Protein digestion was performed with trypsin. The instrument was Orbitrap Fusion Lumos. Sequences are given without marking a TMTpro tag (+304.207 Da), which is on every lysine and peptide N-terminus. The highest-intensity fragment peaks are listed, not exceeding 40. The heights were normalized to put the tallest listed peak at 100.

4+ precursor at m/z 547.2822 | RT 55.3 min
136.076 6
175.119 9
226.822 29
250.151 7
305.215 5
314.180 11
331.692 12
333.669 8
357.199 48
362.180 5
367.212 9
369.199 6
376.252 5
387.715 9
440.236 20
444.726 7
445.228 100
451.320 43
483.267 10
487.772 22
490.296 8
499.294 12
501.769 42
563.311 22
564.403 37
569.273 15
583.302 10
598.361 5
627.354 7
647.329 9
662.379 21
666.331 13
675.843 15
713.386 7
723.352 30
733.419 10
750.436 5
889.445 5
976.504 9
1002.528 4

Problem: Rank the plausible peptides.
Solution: GQHFDIYQGIGPEAGHR
Probability: 99%

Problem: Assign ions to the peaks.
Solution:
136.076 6 Imm-Y
175.119 9 y1
226.822 29 ?
250.151 7 ?
305.215 5 intact tag
314.180 11 b3++
331.692 12 ?
333.669 8 y6++
357.199 48 ?
362.180 5 y7++
367.212 9 ?
369.199 6 y3
376.252 5 ?
387.715 9 b4++
440.236 20 y4
444.726 7 ?
445.228 100 b5++
451.320 43 ?
483.267 10 ?
487.772 22 ?
490.296 8 b2
499.294 12 ?
501.769 42 b6++
563.311 22 ?
564.403 37 ?
569.273 15 y5
583.302 10 b7++
598.361 5 ?
627.354 7 b3
647.329 9 b8++
662.379 21 ?
666.331 13 y6
675.843 15 b9++
713.386 7 ?
723.352 30 y7
733.419 10 ?
750.436 5 ?
889.445 5 b5
976.504 9 ?
1002.528 4 b6

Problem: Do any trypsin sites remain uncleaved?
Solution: None.

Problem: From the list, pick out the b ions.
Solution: b2, b3, b4, b5, b6, b7, b8 and b9.

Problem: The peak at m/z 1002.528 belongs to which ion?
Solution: That peak, m/z 1002.528, is b6: the first 6 residues (GQHFDI), charge 1+.

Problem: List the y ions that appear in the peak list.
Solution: y1, y3, y4, y5, y6 and y7.